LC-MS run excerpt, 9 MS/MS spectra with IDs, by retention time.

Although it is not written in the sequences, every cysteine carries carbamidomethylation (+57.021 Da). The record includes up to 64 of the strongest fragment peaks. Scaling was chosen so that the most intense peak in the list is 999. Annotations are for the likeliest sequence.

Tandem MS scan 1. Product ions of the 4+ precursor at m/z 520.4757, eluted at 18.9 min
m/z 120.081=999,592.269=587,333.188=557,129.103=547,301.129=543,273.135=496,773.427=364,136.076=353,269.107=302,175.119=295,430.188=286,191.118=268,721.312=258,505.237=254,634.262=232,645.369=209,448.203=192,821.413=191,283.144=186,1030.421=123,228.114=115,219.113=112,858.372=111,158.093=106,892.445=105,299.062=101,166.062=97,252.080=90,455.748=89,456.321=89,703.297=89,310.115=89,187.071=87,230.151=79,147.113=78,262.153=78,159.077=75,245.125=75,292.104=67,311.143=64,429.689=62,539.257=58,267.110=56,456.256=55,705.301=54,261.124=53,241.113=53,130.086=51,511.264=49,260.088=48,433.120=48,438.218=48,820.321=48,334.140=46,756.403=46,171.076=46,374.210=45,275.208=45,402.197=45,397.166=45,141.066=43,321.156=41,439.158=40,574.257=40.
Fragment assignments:
175.119	y1 +R
262.153	y2 +S
333.188	y3 +A
505.237	y5 +GD
592.269	y6 +S
721.312	y7 +E
858.372	y8 +H
429.689	y8++
1030.421	y10 +GD
301.129	b2 +HY
448.203	b3 +F
634.262	b5 +AD
705.301	b6 +A
820.321	b7 +D
158.093	y1-NH3
245.125	y2-NH3
574.257	y6-H2O
703.297	y7-H2O
430.188	b3-H2O
273.135	a2
141.066	internal-AS-H2O
159.077	internal-AS
187.071	internal-AD
191.118	internal-FA-CO
219.113	internal-FA
230.151	internal-TK
260.088	internal-SGD
267.110	internal-HE
310.115	internal-GDH
334.140	internal-FAD
402.197	internal-DTKG
439.158	internal-GDHE
120.081	imm. F
136.076	imm. Y
Candidate: HYFADADTKGDHESGDASR 99%

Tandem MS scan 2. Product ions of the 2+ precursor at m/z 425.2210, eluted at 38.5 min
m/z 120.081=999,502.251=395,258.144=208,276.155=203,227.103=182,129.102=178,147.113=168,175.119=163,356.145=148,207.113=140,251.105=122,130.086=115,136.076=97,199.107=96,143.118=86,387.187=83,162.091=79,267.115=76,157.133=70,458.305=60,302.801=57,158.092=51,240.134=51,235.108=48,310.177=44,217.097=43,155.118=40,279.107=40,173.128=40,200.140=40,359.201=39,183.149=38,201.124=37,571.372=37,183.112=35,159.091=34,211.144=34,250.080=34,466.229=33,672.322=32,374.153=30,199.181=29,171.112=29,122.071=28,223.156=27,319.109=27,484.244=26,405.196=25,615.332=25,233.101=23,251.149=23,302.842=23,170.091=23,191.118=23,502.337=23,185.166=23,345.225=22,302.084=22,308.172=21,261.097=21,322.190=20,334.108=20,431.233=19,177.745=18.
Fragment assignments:
147.113	y1 +K
276.155	y2 +E
405.196	y3 +E
502.251	y4 +P
615.332	y5 +I
308.172	y5++
235.108	b2 +FS
129.102	y1-H2O
130.086	y1-NH3
258.144	y2-H2O
387.187	y3-H2O
484.244	y4-H2O
217.097	b2-H2O
207.113	a2
173.128	internal-SI-CO
183.112	internal-SI-H2O
183.149	internal-IP-CO
199.107	internal-PE-CO
201.124	internal-SI
211.144	internal-IP
227.103	internal-PE
356.145	internal-PEE
120.081	imm. F
Candidate: FSIPEEK 99%

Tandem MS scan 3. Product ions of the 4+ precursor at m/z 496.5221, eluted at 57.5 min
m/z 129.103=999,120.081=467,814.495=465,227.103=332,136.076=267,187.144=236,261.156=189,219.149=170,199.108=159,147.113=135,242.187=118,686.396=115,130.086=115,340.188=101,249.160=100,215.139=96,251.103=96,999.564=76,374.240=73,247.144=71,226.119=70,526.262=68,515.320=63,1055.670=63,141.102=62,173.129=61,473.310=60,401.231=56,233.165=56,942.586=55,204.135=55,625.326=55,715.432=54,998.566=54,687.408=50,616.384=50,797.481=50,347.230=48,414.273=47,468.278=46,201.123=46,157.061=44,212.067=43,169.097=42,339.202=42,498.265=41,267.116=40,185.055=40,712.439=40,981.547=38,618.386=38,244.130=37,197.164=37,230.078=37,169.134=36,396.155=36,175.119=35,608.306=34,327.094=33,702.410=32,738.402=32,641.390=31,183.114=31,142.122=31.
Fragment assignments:
147.113	y1 +K
204.135	y2 +G
414.273	y4 +PL
814.495	y7 +PFR
942.586	y8 +K
1055.670	y9 +L
641.390	y11++ +PE
201.123	b2 +LS
129.103	y1-H2O
130.086	y1-NH3
797.481	y7-NH3
183.114	b2-H2O
173.129	a2
340.188	internal-PEL
401.231	internal-PFR
120.081	imm. F
Candidate: LSDNNSAPELKPFRPLGK 90%

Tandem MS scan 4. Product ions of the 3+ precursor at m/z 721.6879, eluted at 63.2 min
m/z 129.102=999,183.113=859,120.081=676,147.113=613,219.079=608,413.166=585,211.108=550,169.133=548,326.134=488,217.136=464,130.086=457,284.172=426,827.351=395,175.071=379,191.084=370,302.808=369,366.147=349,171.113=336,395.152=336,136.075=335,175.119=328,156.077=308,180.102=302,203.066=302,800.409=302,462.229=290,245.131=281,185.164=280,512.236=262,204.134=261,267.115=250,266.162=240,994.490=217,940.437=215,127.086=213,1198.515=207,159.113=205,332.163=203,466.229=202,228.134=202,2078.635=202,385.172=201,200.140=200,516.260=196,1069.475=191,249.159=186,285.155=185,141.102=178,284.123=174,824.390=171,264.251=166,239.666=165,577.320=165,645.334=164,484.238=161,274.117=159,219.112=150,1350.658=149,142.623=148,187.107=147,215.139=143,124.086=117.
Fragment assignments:
147.113	y1 +K
284.172	y2 +H
516.260	y4 +MT
800.409	y7 +GVQ
994.490	y9 +GH
211.108	b2 +[Gln->pyro-Glu]-QV
326.134	b3 +D
413.166	b4 +S
512.236	b5 +V
940.437	b18++
129.102	y1-H2O
130.086	y1-NH3
266.162	y2-H2O
395.152	b4-H2O
183.113	a2
385.172	a4
484.238	a5
285.155	internal-GVQ
Candidate: [Gln->pyro-Glu]-QVDSVDSLKDVGHGVQMTHK 90%
Further peaks fit a co-eluting peptide: LMEEISYDASER, charge 2, m/z 721.83; its peaks: y1 175.119, b2 245.131, y4 462.229, y7 827.351, y9 1069.475, y10 1198.515

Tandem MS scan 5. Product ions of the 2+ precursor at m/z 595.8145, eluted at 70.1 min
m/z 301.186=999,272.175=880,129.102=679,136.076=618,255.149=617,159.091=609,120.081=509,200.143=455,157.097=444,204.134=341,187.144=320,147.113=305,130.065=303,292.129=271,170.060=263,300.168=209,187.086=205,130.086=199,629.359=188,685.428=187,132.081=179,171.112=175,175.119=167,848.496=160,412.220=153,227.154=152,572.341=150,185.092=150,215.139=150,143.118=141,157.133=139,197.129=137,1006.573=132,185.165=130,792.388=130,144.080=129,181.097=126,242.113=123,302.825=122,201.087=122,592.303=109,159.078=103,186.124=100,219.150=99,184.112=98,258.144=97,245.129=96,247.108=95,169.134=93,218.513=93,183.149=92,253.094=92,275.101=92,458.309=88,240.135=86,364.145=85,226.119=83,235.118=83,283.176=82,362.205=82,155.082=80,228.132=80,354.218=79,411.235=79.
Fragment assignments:
147.113	y1 +K
204.134	y2 +G
301.186	y3 +P
592.303	y5 +YQ
792.388	y7 +AE
300.168	b2 +WL
129.102	y1-H2O
130.086	y1-NH3
186.124	y2-H2O
283.176	y3-H2O
411.235	y4-H2O
412.220	y4-NH3
272.175	a2
136.076	imm. Y
159.091	imm. W
Candidate: WLVAEYQPGK 99%

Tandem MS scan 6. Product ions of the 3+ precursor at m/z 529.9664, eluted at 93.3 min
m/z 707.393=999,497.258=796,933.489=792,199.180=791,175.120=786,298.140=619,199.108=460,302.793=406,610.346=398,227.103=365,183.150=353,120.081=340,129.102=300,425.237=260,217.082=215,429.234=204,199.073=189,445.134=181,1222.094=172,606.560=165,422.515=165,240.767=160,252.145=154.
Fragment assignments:
175.120	y1 +R
497.258	y5
610.346	y6 +L
707.393	y7 +P
933.489	y9 +PE
425.237	b4-H2O
199.180	a2
199.073	internal-DT-H2O
199.108	internal-PE-CO
217.082	internal-DT
227.103	internal-PE
429.234	internal-IDTV
Candidate: LIDTVIPEPLGGAHR 90%

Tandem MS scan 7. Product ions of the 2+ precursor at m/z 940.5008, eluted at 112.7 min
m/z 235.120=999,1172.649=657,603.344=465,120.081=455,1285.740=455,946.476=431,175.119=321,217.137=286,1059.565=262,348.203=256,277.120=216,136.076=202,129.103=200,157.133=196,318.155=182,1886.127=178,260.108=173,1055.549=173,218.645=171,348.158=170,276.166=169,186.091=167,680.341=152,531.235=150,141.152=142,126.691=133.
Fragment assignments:
175.119	y1 +R
276.166	y2 +T
603.344	y5 +EVV
946.476	y8 +VED
1059.565	y9 +I
1172.649	y10 +L
1285.740	y11 +I
260.108	b2 +MQ
348.203	internal-PHI
Candidate: MQTPHILIVEDEVVTR 99%

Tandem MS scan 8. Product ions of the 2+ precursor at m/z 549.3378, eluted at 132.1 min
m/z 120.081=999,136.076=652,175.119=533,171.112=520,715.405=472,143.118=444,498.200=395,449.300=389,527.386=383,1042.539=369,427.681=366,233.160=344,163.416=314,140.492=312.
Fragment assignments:
175.119	y1 +R
715.405	y6
171.112	b2 +GI
143.118	a2
Candidate: GIVINLAELR 90%

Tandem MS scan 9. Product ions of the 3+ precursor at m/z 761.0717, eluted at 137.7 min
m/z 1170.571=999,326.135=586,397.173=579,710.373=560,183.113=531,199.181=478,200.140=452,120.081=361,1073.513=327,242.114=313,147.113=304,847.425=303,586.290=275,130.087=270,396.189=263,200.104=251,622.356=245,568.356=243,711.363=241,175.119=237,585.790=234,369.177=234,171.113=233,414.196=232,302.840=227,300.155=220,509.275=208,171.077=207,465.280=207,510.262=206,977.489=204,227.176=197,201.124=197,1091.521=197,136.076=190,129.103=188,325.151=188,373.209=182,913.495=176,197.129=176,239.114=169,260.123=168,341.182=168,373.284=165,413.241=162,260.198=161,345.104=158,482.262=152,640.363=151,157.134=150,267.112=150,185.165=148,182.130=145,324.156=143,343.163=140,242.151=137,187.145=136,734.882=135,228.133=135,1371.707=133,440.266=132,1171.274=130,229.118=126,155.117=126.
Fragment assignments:
175.119	y1 +R
710.373	y5
847.425	y6 +H
1073.513	y8 +PE
1170.571	y9 +P
585.790	y9++
228.133	b2 +QV
343.163	b3 +D
414.196	b4 +A
640.363	b6 +II
325.151	b3-H2O
326.135	b3-NH3
396.189	b4-H2O
397.173	b4-NH3
509.275	b5-H2O
510.262	b5-NH3
622.356	b6-H2O
200.140	a2
199.181	internal-II-CO
227.176	internal-II
239.114	internal-EH-CO
242.114	internal-STA-H2O
260.123	internal-STA
267.112	internal-EH
300.155	internal-DAI
324.156	internal-PPE
373.209	internal-STAL
413.241	internal-DAII
120.081	imm. F
136.076	imm. Y
586.290	y9++ isotope
Candidate: QVDAIIVSTALPPEHPFYQR 90%

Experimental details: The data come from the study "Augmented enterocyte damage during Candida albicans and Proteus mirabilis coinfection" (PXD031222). Organisms in this study: Candida albicans and Proteus mirabilis HI4320. Recorded for this sample: strain: HI4320; medium: KBM cell culture medium; treatment: none (unconditioned medium); time: 5 h. The proteins underwent trypsin digestion. Acquisition was done on Q Exactive HF.